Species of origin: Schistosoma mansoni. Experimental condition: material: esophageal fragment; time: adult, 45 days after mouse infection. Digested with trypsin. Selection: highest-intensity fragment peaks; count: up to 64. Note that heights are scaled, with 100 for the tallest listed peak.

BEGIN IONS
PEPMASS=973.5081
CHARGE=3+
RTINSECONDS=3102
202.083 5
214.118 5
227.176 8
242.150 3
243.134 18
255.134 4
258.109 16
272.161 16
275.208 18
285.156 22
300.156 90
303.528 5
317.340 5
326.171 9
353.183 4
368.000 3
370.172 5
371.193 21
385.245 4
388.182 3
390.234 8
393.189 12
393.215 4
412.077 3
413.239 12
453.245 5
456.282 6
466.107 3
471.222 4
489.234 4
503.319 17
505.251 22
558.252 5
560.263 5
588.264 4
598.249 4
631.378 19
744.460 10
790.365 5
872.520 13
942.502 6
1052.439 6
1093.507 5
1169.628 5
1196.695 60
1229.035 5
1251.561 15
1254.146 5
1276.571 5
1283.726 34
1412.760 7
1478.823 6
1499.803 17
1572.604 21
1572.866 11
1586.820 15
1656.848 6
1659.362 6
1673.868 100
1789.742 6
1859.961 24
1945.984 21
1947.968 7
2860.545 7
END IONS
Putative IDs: {"GELLASTSNVSSVSSSESPNLQIQLDKK": "99%"}
Mass error: +4.9 ppm
Share of listed intensity explained: 63%
Bond coverage: 15 of 27
Marked peaks: int(SN) (202.08) | int(NV) (214.12) | int(LL) (227.18) | int(LQ) (242.15) | int(EL) (243.13) | a3+ (272.16) | y2+ (275.21) | b3+ (300.16) | a4+ (385.25) | int(SNVS) (388.18) | y3+ (390.23) | b4+ (413.24) | int(PNLQ) (453.25) | y4+ (503.32) | y5+ (631.38) | y6+ (744.46) | y7+ (872.52) | y10+ (1196.70) | y11+ (1283.73) | y12+ (1412.76) | y13+ (1499.80) | y14+ (1586.82) | y15-NH3+ (1656.85) | y15+ (1673.87) | y17+ (1859.96)